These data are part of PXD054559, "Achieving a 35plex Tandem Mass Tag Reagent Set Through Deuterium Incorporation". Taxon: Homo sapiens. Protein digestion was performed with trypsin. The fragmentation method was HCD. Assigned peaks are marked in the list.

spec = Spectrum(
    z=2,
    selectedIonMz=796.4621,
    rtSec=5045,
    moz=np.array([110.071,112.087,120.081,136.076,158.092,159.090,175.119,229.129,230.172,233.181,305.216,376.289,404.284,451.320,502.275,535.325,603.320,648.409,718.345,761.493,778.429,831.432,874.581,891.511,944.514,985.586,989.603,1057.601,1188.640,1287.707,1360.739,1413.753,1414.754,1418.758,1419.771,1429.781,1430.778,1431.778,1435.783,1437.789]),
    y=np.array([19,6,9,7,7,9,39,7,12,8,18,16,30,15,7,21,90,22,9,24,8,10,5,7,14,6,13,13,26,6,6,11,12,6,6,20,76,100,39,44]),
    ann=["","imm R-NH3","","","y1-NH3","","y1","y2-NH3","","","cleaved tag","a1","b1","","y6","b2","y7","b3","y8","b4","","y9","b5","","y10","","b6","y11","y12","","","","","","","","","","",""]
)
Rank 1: (+304.21)-VMLLLDTAGGAAR
Confidence: near certain, 99%
Close rivals: none
Mods: a TMTpro tag on the N-terminus; Formula: C63[13C]7H123N17[15N]2O20S; Monoisotopic mass: 1590.9088 Da; Error: +0.5 ppm; Matched intensity: 47%; Cleavages seen: 8 of 12; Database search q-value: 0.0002; Protein match: Treslin (TICRR, Q7Z2Z1); Position in protein: 7-19